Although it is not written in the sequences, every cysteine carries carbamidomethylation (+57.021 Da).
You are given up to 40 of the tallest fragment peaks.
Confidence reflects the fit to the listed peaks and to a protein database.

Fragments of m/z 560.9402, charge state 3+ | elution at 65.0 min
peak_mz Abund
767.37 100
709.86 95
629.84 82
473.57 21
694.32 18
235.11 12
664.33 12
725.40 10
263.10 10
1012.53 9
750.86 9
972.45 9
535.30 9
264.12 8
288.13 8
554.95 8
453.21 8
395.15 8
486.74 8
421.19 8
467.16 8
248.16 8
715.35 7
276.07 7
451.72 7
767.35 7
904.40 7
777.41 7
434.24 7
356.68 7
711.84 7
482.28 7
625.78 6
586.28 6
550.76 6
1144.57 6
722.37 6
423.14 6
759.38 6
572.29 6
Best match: FDCPIRDIETWTK (99%)
Modifications: only the fixed ones; Chemical formula: C75H113N19O23S; Explained intensity: 65%; Cleavages seen: 7 of 12; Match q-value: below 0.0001
Annotated peaks: a2 (235.11), y2 (248.16), b2 (263.10), int DC (276.07), int TW (288.13), b3 (423.14), y3 (434.24), y11(3+) (473.57), y10(2+) (629.84), y5 (664.33), y11(2+) (709.86), y12(2+) (767.37), y6 (777.41), b7 (904.40)

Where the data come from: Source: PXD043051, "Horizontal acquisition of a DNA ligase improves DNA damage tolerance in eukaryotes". The sample was sourced from Adineta vaga. The digestion used trypsin. Measured on timsTOF Pro.